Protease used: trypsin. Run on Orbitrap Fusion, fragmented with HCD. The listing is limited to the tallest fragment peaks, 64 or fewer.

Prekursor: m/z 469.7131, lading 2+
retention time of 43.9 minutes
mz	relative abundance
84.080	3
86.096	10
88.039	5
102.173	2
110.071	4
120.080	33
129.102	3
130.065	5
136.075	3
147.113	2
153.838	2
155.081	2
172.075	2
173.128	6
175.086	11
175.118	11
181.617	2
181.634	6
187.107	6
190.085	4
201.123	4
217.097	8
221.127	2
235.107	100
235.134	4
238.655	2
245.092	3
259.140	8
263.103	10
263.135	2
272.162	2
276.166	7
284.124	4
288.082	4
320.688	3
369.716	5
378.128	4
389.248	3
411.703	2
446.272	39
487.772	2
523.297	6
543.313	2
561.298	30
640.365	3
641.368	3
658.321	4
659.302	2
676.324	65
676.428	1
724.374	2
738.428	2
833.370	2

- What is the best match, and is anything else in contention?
  #1 DFDDGLTR	confident

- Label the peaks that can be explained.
  86.096  immonium L/I
88.039  a1
120.080  immonium F
175.118  y1
235.107  a2
245.092  b2-H2O
259.140  y2-NH3
263.103  b2
272.162  internal GLT
276.166  y2
288.082  internal DDG
378.128  b3
389.248  y3
446.272  y4
561.298  y5
659.302  y6-NH3
676.324  y6